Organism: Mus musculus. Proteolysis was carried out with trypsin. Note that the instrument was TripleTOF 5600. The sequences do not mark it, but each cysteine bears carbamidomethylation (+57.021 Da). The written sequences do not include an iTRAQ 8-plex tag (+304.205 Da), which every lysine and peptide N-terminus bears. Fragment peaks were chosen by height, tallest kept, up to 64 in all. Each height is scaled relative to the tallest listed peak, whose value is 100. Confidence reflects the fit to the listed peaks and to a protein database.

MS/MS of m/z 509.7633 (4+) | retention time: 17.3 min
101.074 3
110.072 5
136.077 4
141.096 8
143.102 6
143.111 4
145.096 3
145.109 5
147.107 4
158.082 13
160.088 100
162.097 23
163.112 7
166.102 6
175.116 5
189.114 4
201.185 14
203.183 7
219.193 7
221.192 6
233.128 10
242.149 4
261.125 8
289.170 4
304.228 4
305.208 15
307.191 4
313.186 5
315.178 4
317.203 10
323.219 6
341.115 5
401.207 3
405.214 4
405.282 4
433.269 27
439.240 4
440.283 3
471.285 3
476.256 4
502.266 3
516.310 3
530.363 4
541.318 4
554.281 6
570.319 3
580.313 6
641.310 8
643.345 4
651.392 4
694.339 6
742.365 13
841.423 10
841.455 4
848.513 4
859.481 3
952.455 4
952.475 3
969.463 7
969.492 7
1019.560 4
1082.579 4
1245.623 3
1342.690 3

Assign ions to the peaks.
  110.072 imm H
  136.077 imm Y
  175.116 y1
  405.214 internal YIQ
  405.282 a1
  433.269 b1
  502.266 internal PYIQ
  516.310 b2-64
  554.281 y4
  580.313 b2
  641.310 y5
  694.339 b3
  742.365 y6
  841.423 y7
  952.455 y8-17
  969.492 y8
  1082.579 y9
  1245.623 y10
  1342.690 y11

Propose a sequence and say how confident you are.
QM[+15.9949]NPYIQVTSHQNR (confidence 99%)

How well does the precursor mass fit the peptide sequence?
Calculated m/z 509.7626 implies an error of +1.4 ppm.

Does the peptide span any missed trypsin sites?
None present.

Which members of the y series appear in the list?
y1, y4, y5, y6, y7, y8, y9, y10 and y11.

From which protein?
Ubiquitin-like modifier-activating enzyme 1 (Uba1, Q02053), residues 538 to 551.